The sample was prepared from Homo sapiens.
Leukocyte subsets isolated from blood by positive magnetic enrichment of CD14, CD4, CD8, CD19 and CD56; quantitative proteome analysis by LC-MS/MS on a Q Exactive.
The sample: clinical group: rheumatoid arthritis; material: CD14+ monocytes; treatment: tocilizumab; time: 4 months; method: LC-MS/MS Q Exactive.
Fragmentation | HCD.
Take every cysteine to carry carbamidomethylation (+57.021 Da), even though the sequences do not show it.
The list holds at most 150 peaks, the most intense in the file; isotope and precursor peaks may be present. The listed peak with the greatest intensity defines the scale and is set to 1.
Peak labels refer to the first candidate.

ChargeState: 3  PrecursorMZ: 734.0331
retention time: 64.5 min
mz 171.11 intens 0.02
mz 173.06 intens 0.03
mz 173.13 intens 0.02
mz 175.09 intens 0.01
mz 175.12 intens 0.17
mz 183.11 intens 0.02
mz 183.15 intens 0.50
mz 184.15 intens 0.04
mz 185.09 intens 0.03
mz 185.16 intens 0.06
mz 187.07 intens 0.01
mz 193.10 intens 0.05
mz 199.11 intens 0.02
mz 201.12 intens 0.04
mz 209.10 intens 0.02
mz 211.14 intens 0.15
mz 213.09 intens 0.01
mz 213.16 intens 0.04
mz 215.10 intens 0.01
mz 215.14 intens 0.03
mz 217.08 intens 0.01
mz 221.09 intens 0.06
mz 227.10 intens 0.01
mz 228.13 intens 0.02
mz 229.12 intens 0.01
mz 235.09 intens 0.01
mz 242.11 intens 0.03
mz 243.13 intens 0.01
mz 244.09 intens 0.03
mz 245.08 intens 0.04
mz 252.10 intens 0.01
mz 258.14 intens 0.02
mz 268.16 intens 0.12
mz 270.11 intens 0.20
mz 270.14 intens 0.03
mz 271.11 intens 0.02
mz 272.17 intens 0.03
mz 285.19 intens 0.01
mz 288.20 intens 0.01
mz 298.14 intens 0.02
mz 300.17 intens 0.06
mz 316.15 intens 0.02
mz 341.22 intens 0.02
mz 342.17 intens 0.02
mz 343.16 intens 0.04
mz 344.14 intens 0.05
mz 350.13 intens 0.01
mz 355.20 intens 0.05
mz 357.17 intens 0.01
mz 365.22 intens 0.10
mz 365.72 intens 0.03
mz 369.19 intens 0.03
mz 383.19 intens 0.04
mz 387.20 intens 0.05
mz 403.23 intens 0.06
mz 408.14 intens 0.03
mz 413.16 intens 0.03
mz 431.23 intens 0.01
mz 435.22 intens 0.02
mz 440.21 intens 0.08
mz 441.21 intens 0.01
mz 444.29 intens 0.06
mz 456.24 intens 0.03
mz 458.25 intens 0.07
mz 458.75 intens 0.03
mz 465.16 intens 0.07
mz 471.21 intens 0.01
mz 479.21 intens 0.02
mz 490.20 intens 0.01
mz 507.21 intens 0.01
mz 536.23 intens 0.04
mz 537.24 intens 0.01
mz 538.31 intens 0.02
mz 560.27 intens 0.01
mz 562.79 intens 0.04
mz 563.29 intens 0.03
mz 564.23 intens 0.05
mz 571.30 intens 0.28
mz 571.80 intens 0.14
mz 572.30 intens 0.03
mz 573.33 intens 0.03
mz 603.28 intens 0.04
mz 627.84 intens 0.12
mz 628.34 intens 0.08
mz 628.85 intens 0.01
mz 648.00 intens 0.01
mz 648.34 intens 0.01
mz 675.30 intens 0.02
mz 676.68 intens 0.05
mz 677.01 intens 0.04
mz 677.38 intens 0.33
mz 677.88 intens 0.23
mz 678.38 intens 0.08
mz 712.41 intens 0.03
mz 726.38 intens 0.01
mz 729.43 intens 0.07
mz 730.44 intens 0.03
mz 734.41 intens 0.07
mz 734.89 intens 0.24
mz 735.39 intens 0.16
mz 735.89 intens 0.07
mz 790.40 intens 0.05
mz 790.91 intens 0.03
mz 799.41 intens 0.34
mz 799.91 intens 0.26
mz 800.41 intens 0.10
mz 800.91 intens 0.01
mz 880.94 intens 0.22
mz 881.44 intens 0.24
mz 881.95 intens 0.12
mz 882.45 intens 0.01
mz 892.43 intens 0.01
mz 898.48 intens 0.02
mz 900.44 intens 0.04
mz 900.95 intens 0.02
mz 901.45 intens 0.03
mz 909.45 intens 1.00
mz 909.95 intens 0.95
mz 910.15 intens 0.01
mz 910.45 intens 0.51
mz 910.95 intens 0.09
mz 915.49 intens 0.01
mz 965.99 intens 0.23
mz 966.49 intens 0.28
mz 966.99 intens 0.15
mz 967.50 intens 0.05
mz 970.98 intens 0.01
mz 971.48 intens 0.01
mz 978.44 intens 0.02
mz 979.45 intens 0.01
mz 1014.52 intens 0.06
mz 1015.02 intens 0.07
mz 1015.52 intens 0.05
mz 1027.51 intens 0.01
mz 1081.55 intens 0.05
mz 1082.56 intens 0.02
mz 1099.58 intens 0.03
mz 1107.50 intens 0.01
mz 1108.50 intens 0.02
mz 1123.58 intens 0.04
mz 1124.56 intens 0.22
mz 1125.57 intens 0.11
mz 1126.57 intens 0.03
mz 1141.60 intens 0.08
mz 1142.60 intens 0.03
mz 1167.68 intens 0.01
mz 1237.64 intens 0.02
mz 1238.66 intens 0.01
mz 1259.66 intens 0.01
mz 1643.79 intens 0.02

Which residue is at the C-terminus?
The residue is arginine (R).

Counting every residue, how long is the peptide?
It has 20 residues.

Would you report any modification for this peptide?
No, nothing to report.

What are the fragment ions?
ion	m/z
int LG	171.11
b2	173.06
y1	175.12
int PL-28	183.15
int PL-28 iso1	184.15
int DP-28	185.09
int VI-28	185.16
int AD	187.07
int GY-28	193.10
int PE-28	199.11
int PL	211.14
int DP	213.09
int VI	213.16
int DV	215.10
int ED-28	217.08
int GY	221.09
int PE	227.10
a3	242.11
int ED	245.08
b3-18	252.10
int PLG	268.16
b3	270.11
b3 iso1	271.11
y2	288.20
int PEA	298.14
int EDV	344.14
int GYE	350.13
a4	355.20
y6^2+	365.22
y6^2+ iso1	365.72
b4	383.19
int YED	408.14
int PEAD	413.16
int PLGY	431.23
b5	440.21
y4	444.29
y8^2+	458.25
y8^2+ iso1	458.75
int GYED	465.16
int YEDV	507.21
int PLGYE	560.27
y10-17^2+	562.79
y10-17^2+ iso1	563.29
y10^2+	571.30
y10^2+ iso1	571.80
y10^2+ iso2	572.30
y5	573.33
b6	603.28
y11^2+	627.84
y11^2+ iso1	628.34
y11^2+ iso2	628.85
int PLGYED	675.30
y18^3+	676.68
y18^3+ iso1	677.01
y12^2+	677.38
y12^2+ iso1	677.88
y12^2+ iso2	678.38
y6-17	712.41
y13-17^2+	726.38
y6	729.43
y6 iso1	730.44
y14-18^2+	790.40
y14-18^2+ iso1	790.91
y14^2+	799.41
y14^2+ iso1	799.91
y14^2+ iso2	800.41
y14^2+ iso3	800.91
y15^2+	880.94
y15^2+ iso1	881.44
y15^2+ iso2	881.95
y15^2+ iso3	882.45
y8-17	898.48
y16-18^2+	900.44
y16-18^2+ iso1	900.95
y16-18^2+ iso2	901.45
y16^2+	909.45
y16^2+ iso1	909.95
y16^2+ iso2	910.45
y16^2+ iso3	910.95
y8	915.49
y17^2+	965.99
y17^2+ iso1	966.49
y17^2+ iso2	966.99
y17^2+ iso3	967.50
y18^2+	1014.52
y18^2+ iso1	1015.02
y18^2+ iso2	1015.52
y9-17	1027.51
y10-18	1123.58
y10-17	1124.56
y10-17 iso1	1125.57
y10-17 iso2	1126.57
y10	1141.60
y10 iso1	1142.60
y11-17	1237.64

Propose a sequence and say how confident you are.
GDPLGYEDVIPEADREGVIR
Probability correct: 99%